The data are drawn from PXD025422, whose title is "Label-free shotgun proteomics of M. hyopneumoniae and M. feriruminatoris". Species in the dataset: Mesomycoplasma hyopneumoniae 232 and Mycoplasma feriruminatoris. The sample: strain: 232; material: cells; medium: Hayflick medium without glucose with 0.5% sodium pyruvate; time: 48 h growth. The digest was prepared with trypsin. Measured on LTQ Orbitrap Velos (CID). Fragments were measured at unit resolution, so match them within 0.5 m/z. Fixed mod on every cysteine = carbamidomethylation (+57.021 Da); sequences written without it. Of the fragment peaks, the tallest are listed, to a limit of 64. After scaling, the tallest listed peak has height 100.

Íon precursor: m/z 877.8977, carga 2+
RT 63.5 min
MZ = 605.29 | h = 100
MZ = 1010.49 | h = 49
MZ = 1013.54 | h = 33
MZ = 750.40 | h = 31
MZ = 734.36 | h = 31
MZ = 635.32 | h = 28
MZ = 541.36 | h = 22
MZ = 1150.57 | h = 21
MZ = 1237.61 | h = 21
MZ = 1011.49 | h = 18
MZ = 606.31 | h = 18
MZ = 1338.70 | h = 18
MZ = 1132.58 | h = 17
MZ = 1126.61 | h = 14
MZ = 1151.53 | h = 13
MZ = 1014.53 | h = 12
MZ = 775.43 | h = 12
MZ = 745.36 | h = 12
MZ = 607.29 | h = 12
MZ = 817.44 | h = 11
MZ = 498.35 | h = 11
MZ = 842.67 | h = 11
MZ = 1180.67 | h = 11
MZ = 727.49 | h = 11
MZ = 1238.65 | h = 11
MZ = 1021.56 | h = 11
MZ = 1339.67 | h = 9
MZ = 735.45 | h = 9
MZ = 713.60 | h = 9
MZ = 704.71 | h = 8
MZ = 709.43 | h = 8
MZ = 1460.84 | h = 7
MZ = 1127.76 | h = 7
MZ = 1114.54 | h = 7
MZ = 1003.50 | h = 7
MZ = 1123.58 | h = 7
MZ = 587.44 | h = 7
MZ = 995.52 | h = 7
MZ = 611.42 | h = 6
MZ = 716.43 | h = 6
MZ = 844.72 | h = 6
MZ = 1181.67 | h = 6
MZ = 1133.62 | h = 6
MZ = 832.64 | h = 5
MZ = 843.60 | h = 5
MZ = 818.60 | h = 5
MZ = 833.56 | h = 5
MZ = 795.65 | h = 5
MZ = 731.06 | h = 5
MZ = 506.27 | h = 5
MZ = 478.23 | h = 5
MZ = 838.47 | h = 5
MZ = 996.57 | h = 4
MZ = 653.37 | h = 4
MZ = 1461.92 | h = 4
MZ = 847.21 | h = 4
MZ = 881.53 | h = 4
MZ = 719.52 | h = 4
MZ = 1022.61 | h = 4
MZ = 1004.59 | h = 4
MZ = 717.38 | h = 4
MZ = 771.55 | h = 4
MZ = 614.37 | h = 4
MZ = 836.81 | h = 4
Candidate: TTDVTGGIEFEPGREM(ox) - 60% or TTDVTGGIEFEP(ox)GREM - 40%
The doubt is over which residue is modified.
Assigned peaks under the best match: y5 = 605.29 | y6 = 734.36 | y7 = 881.53 | y8 = 1010.49 | y9 = 1123.58 | y10 = 1180.67 | y11 = 1237.61 | y12 = 1338.70 | y13 2+ = 719.52 | b8 = 745.36 | b10 = 1021.56 | b11 = 1150.57 | b14 = 1460.84 | y6-H2O = 716.43 | b7-H2O = 614.37 | b8-H2O = 727.49 | b10-H2O = 1003.50 | b11-H2O = 1132.58 | y5 isotope = 606.31 | y6 isotope = 735.45 | b10-H2O isotope = 1004.59 | y8 isotope = 1011.49 | b10 isotope = 1022.61 | b11-H2O isotope = 1133.62 | b11 isotope = 1151.53 | y10 isotope = 1181.67 | y11 isotope = 1238.65 | y12 isotope = 1339.67 | b14 isotope = 1461.92